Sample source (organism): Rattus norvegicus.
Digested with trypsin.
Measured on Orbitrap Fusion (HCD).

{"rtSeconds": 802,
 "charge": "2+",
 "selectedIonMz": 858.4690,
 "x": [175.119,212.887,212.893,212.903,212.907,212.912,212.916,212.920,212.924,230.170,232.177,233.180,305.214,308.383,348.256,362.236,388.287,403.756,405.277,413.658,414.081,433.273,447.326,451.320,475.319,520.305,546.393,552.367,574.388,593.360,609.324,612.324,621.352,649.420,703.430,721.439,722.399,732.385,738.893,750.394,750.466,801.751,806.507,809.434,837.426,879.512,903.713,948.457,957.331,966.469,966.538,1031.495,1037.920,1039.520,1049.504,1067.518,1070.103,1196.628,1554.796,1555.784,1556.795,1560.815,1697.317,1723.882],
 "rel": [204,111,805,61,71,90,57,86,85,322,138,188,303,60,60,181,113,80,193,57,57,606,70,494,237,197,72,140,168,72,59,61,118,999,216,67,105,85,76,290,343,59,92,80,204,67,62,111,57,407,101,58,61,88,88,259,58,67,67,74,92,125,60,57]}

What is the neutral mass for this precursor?
The expression (m/z − 1.00728) × 2 evaluates to 1714.923 Da.

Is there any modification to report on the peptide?
Yes, the peptide is modified: a TMTpro tag on the N-terminus and a TMTpro tag on K10.

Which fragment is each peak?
{"305.214": "cleaved tag", "405.277": "a1", "433.273": "b1", "451.320": "y1", "520.305": "b2", "552.367": "y2", "593.360": "a3", "621.352": "b3", "649.420": "y3", "722.399": "a4", "732.385": "b4-H2O", "750.394": "b4", "750.466": "y4", "809.434": "a5", "837.426": "b5", "879.512": "y5", "948.457": "b6-H2O", "966.469": "b6", "966.538": "y6", "1039.520": "a7", "1049.504": "b7-H2O", "1067.518": "b7", "1196.628": "y8"}

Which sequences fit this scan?
[TMTpro]-QSTESETPTK[TMTpro] (prob. 99%)

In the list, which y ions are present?
y1, y2, y3, y4, y5, y6 and y8.

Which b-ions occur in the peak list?
b1, b2, b3, b4, b5, b6 and b7.